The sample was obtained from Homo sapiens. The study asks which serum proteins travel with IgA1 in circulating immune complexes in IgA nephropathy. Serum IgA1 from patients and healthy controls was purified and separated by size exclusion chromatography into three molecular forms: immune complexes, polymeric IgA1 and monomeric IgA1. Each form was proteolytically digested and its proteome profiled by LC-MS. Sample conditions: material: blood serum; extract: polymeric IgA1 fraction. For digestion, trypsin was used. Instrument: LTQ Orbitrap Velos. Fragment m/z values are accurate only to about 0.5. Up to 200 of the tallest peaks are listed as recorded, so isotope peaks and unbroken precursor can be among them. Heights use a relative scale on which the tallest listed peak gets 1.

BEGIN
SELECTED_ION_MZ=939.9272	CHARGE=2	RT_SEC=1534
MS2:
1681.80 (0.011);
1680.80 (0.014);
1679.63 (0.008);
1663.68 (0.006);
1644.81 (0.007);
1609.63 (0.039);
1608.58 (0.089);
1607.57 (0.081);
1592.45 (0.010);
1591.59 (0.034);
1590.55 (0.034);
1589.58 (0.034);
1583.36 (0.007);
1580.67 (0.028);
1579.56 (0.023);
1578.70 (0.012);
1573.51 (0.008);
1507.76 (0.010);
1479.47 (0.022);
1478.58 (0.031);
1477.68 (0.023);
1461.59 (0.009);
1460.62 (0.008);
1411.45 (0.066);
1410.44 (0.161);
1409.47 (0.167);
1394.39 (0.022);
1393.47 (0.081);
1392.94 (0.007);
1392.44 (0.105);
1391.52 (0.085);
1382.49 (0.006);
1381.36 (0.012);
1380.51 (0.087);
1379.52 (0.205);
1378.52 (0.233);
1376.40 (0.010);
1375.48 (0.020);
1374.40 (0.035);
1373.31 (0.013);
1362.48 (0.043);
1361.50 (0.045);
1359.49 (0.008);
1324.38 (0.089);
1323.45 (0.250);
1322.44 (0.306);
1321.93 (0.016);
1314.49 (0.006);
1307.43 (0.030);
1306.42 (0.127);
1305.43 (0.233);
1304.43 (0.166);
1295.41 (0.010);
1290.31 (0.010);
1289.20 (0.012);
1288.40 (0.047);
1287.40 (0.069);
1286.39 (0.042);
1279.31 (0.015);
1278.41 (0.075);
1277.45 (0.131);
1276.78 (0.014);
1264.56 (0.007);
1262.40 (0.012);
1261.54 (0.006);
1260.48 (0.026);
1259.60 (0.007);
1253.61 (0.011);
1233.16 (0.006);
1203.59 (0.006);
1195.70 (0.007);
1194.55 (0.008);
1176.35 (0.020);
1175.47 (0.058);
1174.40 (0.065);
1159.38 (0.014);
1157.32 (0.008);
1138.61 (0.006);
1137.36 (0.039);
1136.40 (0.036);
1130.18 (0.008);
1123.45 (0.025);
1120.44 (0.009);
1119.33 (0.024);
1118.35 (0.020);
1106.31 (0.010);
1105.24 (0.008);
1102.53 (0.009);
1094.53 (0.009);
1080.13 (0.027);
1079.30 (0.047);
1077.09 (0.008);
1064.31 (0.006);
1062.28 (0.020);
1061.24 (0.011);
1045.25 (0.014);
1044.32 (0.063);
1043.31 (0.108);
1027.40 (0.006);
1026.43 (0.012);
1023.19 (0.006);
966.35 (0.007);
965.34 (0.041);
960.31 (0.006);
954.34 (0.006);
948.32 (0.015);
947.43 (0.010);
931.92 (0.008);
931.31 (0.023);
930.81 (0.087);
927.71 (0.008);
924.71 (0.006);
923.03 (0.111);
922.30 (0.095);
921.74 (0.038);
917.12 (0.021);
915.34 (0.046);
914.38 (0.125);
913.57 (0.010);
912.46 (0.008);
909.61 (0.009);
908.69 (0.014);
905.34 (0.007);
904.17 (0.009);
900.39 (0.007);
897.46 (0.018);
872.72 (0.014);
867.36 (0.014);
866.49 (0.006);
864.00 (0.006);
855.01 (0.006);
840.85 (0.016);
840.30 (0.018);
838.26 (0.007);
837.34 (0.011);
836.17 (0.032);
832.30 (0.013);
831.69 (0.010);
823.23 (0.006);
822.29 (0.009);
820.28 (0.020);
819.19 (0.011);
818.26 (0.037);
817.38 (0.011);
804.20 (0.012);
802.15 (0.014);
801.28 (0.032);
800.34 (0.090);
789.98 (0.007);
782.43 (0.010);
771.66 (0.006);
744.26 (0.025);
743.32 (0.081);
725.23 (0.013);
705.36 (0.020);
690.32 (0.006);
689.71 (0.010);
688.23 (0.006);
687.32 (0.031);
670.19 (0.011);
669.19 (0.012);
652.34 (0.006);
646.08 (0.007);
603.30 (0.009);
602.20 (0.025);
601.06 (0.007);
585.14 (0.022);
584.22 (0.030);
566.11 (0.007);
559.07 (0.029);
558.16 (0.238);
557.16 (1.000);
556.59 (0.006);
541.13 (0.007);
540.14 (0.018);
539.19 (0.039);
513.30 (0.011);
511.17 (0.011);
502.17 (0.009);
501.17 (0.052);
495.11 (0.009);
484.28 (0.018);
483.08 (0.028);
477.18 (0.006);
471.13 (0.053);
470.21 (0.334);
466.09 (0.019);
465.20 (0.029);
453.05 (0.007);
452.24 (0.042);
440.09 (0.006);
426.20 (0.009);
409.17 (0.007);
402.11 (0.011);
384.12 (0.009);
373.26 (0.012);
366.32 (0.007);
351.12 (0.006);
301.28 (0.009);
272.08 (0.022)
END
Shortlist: {"AQTTVTCMENGWSPTPR": "confident, 99%"}
Modified residues: none; Monoisotopic mass: 1877.8400 Da; Error: -0.1 ppm; Explained intensity: 71%; Bond coverage: 11 of 16; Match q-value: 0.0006; Measured neutral mass: 1877.840 Da
Assigned peaks:
| m/z | ion |
|---|---|
| 557.16 | y5 |
| 470.21 | y4 |
| 1322.44 | b12 |
| 1323.45 | b12 M+1 |
| 558.16 | y5 M+1 |
| 1305.43 | b12-NH3 |
| 1378.52 | y12 |
| 1379.52 | y12 M+1 |
| 1409.47 | b13 |
| 1304.43 | b12-H2O |
| 1410.44 | b13 M+1 |
| 1277.45 | y11 |
| 1306.42 | b12-NH3 M+1 |
| 914.38 | y8 |
| 1043.31 | y9 |
| 1392.44 | b13-NH3 |
| 800.34 | y7 |
| 1608.58 | b15 M+1 |
| 930.81 | precursor-H2O++ |
| 1391.52 | b13-H2O |
| 1607.57 | b15 |
| 743.32 | y6 |
| 1278.41 | y11 M+1 |
| 1174.40 | y10 |
| 1044.32 | y9 M+1 |
| 1175.47 | y10 M+1 |
| 471.13 | y4 M+1 |
| 501.17 | b5 |
| 1079.30 | b10 |
| 915.34 | y8 M+1 |
| 1361.50 | y12-NH3 |
| 1362.48 | y12-NH3 M+1 |
| 452.24 | y4-H2O |
| 965.34 | b9 |
| 539.19 | y5-H2O |
| 818.26 | b8-H2O |
| 1136.40 | b11 |
| 1589.58 | b15-H2O |
| 801.28 | y7 M+1 |
| 836.17 | b8 |
| 1478.58 | a14 |
| 687.32 | b7-H2O |
| 584.22 | b6-H2O |
| 483.08 | b5-H2O |
| 1080.13 | b10 M+1 |
| 1260.48 | y11-NH3 |
| 744.26 | y6 M+1 |
| 602.20 | b6 |
| 1119.33 | b11-NH3 |
| 1579.56 | a15 |
| 1477.68 | y13 |
| 272.08 | y2 |
| 1062.28 | b10-NH3 |
| 1118.35 | b11-H2O |
| 819.19 | b8-H2O M+1 |
| 837.34 | b8 M+1 |
| 603.30 | b6 M+1 |
| 502.17 | b5 M+1 |
| 1120.44 | b11-NH3 M+1 |
| 966.35 | b9 M+1 |
| 453.05 | y4-H2O M+1 |
| 1261.54 | y11-NH3 M+1 |